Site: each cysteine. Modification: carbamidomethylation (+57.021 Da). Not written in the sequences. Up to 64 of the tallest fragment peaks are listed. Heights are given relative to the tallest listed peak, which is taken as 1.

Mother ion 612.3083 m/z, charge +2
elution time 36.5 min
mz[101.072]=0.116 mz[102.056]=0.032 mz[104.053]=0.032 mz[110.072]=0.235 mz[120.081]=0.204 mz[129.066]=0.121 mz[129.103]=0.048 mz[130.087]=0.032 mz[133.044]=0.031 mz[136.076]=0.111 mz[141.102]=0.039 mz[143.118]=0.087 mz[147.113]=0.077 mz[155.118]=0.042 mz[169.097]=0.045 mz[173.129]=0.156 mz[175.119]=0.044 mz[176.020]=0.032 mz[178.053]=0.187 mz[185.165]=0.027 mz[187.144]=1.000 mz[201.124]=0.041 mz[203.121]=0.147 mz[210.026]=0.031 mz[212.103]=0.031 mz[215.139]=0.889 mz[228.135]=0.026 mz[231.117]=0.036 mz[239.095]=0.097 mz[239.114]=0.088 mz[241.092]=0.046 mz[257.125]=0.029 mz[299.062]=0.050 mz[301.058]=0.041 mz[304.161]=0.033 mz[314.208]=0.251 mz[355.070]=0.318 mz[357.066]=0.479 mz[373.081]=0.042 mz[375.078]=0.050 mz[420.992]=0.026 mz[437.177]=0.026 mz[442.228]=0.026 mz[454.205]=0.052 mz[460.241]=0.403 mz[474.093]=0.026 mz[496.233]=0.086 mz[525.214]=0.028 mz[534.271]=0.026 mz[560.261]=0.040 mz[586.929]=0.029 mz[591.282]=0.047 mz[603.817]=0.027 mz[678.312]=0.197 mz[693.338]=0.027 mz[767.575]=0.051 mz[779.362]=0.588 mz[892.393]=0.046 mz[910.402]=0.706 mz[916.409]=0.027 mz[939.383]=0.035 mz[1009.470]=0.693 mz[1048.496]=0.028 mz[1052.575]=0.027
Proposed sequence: TLVMTSMPSEK
Confidence: confident
PTMs: none; Calculated mass: 1222.5937 Da; Matched intensity: 61%; Taxon: Homo sapiens; Precursor neutral mass: 1222.602 Da; Residues whose order the peaks leave open: T1-L2, P8-E10
Peak identities: immonium E at 102.06; immonium M at 104.05; y1-H2O at 129.10; y1-NH3 at 130.09; y1 at 147.11; a2 at 187.14; internal VM-CO at 203.12; b2 at 215.14; internal VM at 231.12; b3 at 314.21; y4-H2O at 442.23; y4 at 460.24; y9-H2O 2+ at 496.23; y5 at 591.28; y6 at 678.31; y7 at 779.36; y8-H2O at 892.39; y8 at 910.40; y9 at 1009.47

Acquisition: The sample originates from Homo sapiens. Sample details: strain: U2OS; material: cells; method: Q Exactive HF; fraction: F3. Proteins were cut into peptides with trypsin. Method used for fragmentation: HCD.